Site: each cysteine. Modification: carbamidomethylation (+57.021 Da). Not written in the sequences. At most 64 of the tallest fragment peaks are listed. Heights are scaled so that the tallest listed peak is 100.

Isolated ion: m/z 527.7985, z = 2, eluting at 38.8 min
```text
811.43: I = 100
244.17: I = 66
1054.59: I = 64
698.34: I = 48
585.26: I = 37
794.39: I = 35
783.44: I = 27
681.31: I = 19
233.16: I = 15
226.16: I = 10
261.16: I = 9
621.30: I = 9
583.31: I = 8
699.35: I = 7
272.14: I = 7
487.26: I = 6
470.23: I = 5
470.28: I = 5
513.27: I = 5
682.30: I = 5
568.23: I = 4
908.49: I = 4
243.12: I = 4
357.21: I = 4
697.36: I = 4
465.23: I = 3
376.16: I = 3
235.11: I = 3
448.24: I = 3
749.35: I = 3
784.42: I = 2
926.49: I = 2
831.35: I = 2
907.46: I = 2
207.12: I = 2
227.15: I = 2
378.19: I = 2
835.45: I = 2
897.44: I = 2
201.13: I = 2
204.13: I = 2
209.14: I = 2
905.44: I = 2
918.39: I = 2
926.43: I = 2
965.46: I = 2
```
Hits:
#1 DRPTDLIPK: 99%
Modified residues: none; Error: +0.6 ppm; Matched intensity: 78%; Bonds covered: 7 of 8; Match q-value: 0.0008; Stretches of unproven order: P3-T4
Identified fragments:
226.16 y2-18
244.17 y2
272.14 b2
470.23 b4
470.28 y8^2
568.23 b5-17
585.26 b5
681.31 b6-17
698.34 b6
783.44 a7
794.39 b7-17
811.43 b7
908.49 b8
1054.59 parent

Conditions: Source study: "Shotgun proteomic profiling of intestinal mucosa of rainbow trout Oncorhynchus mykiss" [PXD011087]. The sample under study is from Oncorhynchus mykiss. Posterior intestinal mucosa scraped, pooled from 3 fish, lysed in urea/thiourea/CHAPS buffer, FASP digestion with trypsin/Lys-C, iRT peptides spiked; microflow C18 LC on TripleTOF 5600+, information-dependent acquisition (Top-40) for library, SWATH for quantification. Recorded for this sample: material: posterior intestinal mucosa; treatment: Yersinia ruckeri biotype 2 (A7959-11) bath exposure; time: 3 days post exposure; extract: FASP tryptic digest. Protein cleavage by trypsin. For these measurements the instrument was TripleTOF 5600.